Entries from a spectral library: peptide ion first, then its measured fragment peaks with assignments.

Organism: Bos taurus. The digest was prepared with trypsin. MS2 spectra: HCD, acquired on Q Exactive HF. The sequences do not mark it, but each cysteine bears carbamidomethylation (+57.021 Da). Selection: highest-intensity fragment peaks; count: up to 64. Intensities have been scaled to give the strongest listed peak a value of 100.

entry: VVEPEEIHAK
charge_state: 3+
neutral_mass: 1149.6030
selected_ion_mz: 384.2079
mz_array: [147.113, 159.092, 171.149, 171.166, 175.119, 181.096, 187.086, 191.081, 199.109, 199.144, 200.141, 201.123, 209.092, 217.026, 217.053, 218.150, 227.099, 229.118, 240.134, 241.081, 242.148, 244.165, 251.150, 258.146, 259.091, 276.154, 304.109, 306.159, 322.154, 322.189, 337.198, 338.135, 347.191, 350.150, 353.176, 355.209, 356.145, 362.182, 375.199, 380.193, 412.218, 418.229, 467.178, 467.734, 468.295, 476.281, 491.223, 509.237, 524.283, 525.287, 578.293, 579.321, 580.262, 597.334, 604.308, 606.287, 636.314, 653.342, 677.324, 690.357, 708.369, 717.318, 726.378, 823.430]
intensity_array: [25, 6, 100, 3, 9, 25, 4, 29, 12, 29, 5, 27, 21, 6, 7, 29, 7, 15, 4, 10, 3, 3, 8, 11, 14, 8, 4, 5, 14, 3, 4, 12, 7, 5, 3, 36, 6, 4, 3, 6, 24, 38, 7, 8, 18, 3, 3, 3, 5, 11, 4, 6, 4, 20, 17, 6, 3, 6, 5, 4, 11, 5, 25, 22]
ion: ["y1", null, "a2", null, null, null, null, null, null, "b2", "y2-H2O", "y2-NH3", null, null, null, "y2", null, "int(VE)", null, "int(EE-H2O)", null, null, "int(IH)", null, "int(EE)", null, null, null, null, "int(IHA)", "y3-H2O", "int(EPE-H2O)", null, null, null, "y3", "int(EPE)", "int(EIH-H2O)", null, "int(EIH)", "y7 2+", null, null, "y8-H2O 2+", "y4", null, null, "int(EEIH)", null, null, null, "y5-H2O", null, "y5", null, "int(PEEIH)", null, null, "int(PEEIHA)", null, "y6-H2O", null, "y6", "y7"]
Conf.: 99%

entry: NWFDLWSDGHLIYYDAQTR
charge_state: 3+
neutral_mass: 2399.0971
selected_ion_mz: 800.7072
mz_array: [142.061, 159.092, 169.076, 175.119, 187.087, 200.140, 201.124, 237.123, 239.081, 244.166, 256.109, 265.119, 273.135, 283.120, 284.103, 301.130, 304.106, 308.173, 325.151, 331.126, 376.188, 430.198, 448.201, 475.262, 510.229, 512.320, 546.196, 563.223, 590.292, 616.308, 623.318, 683.356, 693.236, 696.310, 700.377, 753.353, 754.366, 769.865, 783.405, 784.400, 786.393, 806.408, 862.896, 863.410, 900.584, 916.419, 919.439, 930.428, 958.404, 976.957, 1029.500, 1041.989, 1043.494, 1050.507, 1071.488, 1092.668, 1108.585, 1142.593, 1171.691, 1184.573, 1185.584, 1336.651, 1451.667, 1538.705]
intensity_array: [14, 52, 12, 8, 7, 6, 5, 9, 7, 10, 17, 9, 100, 13, 17, 40, 18, 6, 6, 8, 8, 5, 15, 34, 5, 14, 5, 7, 14, 7, 6, 7, 6, 6, 20, 26, 10, 8, 6, 22, 6, 9, 8, 11, 6, 54, 10, 5, 9, 11, 40, 5, 5, 22, 10, 8, 8, 22, 8, 7, 8, 8, 6, 6]
ion: [null, "immonium W", null, "y1", null, null, null, null, null, null, null, null, "a2", "b2-H2O", "b2-NH3", "b2", null, "int(GHL)", null, null, "int(FDL)", null, "b3", "y4", null, null, "b4-NH3", "b4", "y5", null, null, null, null, null, null, "y6", null, "y13 2+", null, null, null, null, "y14 2+", null, null, "y7", "y15 2+", null, null, "y16 2+", "y8", "y17-NH3 2+", null, "y17 2+", null, null, null, "y9", null, null, null, "y11", "y12", "y13"]
Conf.: 99%